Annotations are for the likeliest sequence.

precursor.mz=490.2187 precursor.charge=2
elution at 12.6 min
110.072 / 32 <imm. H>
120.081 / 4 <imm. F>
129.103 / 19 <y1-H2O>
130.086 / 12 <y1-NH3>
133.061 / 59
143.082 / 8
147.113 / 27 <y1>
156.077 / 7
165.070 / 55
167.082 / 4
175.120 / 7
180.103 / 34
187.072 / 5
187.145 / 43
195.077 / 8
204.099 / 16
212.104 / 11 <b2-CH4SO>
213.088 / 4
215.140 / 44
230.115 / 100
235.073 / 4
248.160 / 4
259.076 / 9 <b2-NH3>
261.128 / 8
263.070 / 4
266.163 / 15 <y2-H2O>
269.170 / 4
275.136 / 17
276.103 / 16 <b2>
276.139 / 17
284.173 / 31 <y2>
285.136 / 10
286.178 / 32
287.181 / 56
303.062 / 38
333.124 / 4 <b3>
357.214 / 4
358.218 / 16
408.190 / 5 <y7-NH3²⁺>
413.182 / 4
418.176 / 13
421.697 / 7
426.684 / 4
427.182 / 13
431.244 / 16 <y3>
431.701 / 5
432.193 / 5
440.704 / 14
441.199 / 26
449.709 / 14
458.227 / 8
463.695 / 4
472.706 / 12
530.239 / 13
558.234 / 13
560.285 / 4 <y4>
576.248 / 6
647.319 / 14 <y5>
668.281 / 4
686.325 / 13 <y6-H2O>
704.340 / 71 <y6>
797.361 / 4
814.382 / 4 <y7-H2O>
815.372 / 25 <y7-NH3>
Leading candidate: M[+15.9949]QGSEFHK
ID confidence: very strong
Alternative assignments: none close
PTMs: oxidation on M1
Chemical formula: C41H62N12O14S
Matched intensity: 30%
Bonds covered: 6 of 7
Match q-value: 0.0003
Stretches of unproven order: M1-Q2

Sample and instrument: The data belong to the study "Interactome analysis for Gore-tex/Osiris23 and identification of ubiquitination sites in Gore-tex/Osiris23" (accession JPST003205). Sample organism: Drosophila melanogaster. S2 cells transfected with HA- or Flag-tagged Gox; RIPA lysis; immunoprecipitation with antibody magnetic beads; digestion; nanoLC C18 with LTQ-Orbitrap Velos Pro (CID, experiment 1) or Orbitrap Eclipse with Aurora column (HCD, experiments 2-3), data-dependent. Conditions of this sample: strain: Schneider 2 (S2) cells; material: cultured cells; medium: Sf-900II serum-free medium. The protease used was trypsin.